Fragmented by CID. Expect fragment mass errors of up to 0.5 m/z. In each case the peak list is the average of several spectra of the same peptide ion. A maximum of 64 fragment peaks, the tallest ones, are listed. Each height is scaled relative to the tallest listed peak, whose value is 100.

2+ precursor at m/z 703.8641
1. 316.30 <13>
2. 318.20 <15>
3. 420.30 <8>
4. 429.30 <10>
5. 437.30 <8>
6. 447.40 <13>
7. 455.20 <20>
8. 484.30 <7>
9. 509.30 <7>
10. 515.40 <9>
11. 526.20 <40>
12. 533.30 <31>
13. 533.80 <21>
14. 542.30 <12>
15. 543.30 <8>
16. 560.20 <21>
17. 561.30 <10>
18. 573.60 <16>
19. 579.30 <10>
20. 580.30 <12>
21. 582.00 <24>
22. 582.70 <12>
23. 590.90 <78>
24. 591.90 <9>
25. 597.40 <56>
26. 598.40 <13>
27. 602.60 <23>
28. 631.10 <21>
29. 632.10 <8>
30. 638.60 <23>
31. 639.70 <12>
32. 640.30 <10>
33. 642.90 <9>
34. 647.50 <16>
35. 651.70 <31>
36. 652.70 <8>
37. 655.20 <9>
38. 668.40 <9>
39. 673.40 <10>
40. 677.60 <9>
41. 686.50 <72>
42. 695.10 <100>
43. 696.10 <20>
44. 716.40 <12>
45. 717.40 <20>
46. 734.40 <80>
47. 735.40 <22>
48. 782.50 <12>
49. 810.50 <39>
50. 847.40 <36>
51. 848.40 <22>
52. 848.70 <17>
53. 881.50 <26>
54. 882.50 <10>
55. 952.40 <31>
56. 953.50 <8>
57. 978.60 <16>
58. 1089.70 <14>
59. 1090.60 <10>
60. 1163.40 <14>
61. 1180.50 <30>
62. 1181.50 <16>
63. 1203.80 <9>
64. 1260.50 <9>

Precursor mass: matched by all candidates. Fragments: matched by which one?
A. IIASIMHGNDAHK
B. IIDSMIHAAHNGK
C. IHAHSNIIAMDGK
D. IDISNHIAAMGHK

(B)
Matched b and y ion counts: 6 for A, 22 for B, 6 for C and 8 for D.

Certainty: 99%
Peak identities: y3 at 318.20, b4 at 429.30, y4-H2O at 437.30, y4 at 455.20, y5-NH3 at 509.30, y5 at 526.20, y10++ at 533.30, b5-H2O at 542.30, b5 at 560.20, b5 13C at 561.30, y11++ at 590.90, y6 at 597.40, y6 13C at 598.40, y12++ at 647.50, b6 at 673.40, p-H2O++ at 695.10, y7 at 734.40, y7 13C at 735.40, b7 at 810.50, y8 at 847.40, y8 13C at 848.40, b8 at 881.50, b8 13C at 882.50, b9 at 952.40, b9 13C at 953.50, y9 at 978.60, y11 at 1180.50, y11 13C at 1181.50, b12 at 1260.50